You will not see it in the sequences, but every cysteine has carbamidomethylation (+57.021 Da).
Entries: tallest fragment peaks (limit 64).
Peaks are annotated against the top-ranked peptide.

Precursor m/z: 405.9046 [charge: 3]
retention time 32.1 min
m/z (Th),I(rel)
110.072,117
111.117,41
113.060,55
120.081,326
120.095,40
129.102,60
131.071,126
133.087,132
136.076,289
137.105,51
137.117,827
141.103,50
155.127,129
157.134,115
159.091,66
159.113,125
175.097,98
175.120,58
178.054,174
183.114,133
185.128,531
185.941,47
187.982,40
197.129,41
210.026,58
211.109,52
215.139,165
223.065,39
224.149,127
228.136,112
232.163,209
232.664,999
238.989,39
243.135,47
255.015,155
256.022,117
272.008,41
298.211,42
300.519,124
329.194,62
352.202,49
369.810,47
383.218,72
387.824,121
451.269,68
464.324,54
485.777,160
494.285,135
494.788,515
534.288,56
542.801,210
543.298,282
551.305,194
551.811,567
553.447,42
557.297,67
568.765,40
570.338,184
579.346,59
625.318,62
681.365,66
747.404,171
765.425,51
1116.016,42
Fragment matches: imm W (159.091) | y1 (185.128) | b2-NH3 (211.109) | y3-NH3++ (224.149) | b2 (228.136) | y3++ (232.664) | y5++ (383.218) | b4 (451.269) | y3 (464.324) | y7-H2O++ (485.777) | y7++ (494.788) | y8-H2O++ (542.801) | y8-NH3++ (543.298) | int. K(+8.01)WDL (551.305) | y8++ (551.811) | y4 (579.346) | y5-H2O (747.404) | y5 (765.425)
Best candidate: LNSK(+8.01)WDLR(+10.01)R(+10.01)
Match confidence: 0.99
Mods: a heavy SILAC label on K4, a heavy SILAC label on R8 and a heavy SILAC label on R9
Mass error: +3.4 ppm
Source protein: T-complex protein 1 subunit theta (CCT8, P50990)
Observed mass: 1214.692 Da
Residues the ladder does not order: S3-K4, L7-R8

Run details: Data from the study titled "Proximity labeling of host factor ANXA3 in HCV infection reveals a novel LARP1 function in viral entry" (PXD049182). Sample details: organism: Homo sapiens; hepatitis C virus; strain: Huh7.5; material: cell lysate streptavidin pull-down; extract: biotinylated proteins, streptavidin enrichment, in-gel trypsin digest. Enzyme used for proteolysis: trypsin. Instrument and fragmentation method: Q Exactive, HCD.